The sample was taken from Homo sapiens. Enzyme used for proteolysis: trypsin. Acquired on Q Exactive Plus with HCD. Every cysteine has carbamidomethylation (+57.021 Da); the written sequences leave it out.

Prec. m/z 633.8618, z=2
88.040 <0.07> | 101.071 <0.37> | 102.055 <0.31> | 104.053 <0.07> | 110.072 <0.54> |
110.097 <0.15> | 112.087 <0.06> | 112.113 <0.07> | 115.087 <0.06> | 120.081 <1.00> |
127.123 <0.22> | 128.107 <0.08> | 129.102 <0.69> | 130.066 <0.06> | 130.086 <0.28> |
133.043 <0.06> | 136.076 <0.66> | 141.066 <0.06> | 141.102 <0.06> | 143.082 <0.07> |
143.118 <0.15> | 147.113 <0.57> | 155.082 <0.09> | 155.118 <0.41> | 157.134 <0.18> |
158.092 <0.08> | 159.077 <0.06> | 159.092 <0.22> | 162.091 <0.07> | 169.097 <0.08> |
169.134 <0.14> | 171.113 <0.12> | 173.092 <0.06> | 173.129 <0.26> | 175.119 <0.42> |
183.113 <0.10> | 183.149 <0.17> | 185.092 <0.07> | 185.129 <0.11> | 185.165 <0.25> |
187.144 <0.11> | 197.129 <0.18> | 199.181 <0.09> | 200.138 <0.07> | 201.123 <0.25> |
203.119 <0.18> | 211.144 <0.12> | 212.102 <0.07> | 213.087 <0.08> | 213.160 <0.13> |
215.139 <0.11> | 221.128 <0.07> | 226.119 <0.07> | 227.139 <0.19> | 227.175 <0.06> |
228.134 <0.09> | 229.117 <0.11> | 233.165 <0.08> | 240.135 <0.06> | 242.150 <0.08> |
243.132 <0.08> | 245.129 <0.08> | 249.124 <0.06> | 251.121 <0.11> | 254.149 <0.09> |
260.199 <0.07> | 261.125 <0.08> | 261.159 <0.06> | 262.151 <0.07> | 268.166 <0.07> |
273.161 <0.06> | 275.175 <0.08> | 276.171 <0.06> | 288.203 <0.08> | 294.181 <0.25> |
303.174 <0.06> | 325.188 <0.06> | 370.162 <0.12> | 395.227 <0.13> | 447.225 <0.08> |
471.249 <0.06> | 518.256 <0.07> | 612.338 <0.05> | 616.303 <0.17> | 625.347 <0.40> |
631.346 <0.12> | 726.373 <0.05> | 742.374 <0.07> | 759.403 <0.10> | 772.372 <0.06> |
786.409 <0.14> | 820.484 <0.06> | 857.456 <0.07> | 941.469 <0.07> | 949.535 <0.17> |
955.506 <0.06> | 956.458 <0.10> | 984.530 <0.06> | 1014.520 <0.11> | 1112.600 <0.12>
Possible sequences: {"[+26.0157]-KYEAIQLTFK": "highly likely, 85%"}
Calculated mass: 1265.7020 Da | Precursor mass error: +5.6 ppm | Bond coverage: 9 of 9 | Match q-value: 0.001 | Protein match: Structural maintenance of chromosomes protein 3 (SMC3, Q9UQE7)
Assigned peaks: immonium Q at 101.071; immonium E at 102.055; immonium F at 120.081; a1 at 127.123; y1-H2O at 129.102; y1-NH3 at 130.086; immonium Y at 136.076; y1 at 147.113; b1 at 155.118; y2-H2O at 276.171; y2 at 294.181; y3 at 395.227; b3 at 447.225; b4 at 518.256; prec-NH3++ at 625.347; b5 at 631.346; b6-NH3 at 742.374; b6 at 759.403; y7 at 820.484; y8 at 949.535; y9 at 1112.600